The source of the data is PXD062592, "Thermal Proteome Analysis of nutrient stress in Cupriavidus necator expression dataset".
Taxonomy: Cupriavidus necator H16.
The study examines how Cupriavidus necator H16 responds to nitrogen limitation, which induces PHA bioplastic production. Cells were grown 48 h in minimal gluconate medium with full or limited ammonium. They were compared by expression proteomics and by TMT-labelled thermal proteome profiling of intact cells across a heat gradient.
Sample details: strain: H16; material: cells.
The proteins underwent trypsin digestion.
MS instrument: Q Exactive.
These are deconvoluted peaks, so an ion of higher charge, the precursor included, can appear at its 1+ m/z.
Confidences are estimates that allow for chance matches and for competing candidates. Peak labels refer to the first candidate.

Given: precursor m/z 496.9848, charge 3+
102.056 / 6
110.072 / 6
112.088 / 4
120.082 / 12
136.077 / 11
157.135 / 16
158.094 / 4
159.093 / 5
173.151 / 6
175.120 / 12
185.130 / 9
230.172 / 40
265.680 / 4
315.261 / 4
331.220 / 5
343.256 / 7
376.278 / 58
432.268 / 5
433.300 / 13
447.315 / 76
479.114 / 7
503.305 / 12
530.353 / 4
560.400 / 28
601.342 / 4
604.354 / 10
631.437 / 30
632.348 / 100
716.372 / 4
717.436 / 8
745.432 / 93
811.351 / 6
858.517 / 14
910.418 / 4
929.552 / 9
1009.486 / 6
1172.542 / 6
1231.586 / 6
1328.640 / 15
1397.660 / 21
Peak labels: y1 +K(+229.16) at 376.278; y2 +A at 447.315; y3 +L at 560.400; y4 +A at 631.437; b1 +(+229.16)-T at 331.220; b2 +T at 432.268; b3 +A at 503.305; b4 +E at 632.348; b5 +L at 745.432; b6 +I at 858.517; b7 +A at 929.552; a4 at 604.354; a5 at 717.436; int IA-28 at 157.135; int IA at 185.130; imm E at 102.056; cleaved tag at 230.172
Peptide: (+229.16)-TTAELIALAK(+229.16)
Conf.: 99%
Modified residues: a TMT 6/10/11-plex tag on the N-terminus and a TMT 6/10/11-plex tag on K10 | Calculated monoisotopic mass: 1487.9329 Da | Precursor error: -0.2 ppm | Protein: Probable extra-cytoplasmic solute receptor (H16_B1973, Q0JZR9) | Residues: 139-148 | Protein's organism: Cupriavidus necator | Observed mass: 1487.933 Da | Order not fixed by the main ion series: none